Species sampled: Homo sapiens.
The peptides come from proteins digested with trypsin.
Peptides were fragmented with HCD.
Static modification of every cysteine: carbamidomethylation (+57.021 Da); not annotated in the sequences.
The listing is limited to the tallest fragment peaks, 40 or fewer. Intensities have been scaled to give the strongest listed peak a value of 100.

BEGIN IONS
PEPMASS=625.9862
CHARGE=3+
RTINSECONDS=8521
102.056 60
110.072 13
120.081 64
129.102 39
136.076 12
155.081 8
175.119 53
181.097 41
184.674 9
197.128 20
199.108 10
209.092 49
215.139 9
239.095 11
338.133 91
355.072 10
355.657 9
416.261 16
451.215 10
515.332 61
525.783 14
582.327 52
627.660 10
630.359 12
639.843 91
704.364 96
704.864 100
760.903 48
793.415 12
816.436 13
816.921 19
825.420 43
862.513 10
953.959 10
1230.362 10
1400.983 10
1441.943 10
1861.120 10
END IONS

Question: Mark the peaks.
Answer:
  175.119 y1 +R
  416.261 y4 +GAI
  515.332 y5 +V
  630.359 y6 +D
  793.415 y7 +Y
  525.783 y9++ +TR
  582.327 y10++ +L
  639.843 y11++ +D
  704.364 y12++ +E
  760.903 y13++ +L
  825.420 y14++ +E
  816.436 y14-H2O++
  816.921 y14-NH3++
  209.092 b2-H2O
  338.133 b3-H2O
  451.215 b4-H2O
  102.056 a1
  199.108 a2
  197.128 int LT-H2O
  215.139 int LT
  136.076 imm(Y)
  704.864 y12++ iso1

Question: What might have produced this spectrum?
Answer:
#1 EPELEDLTRYDVGAIR, 0.99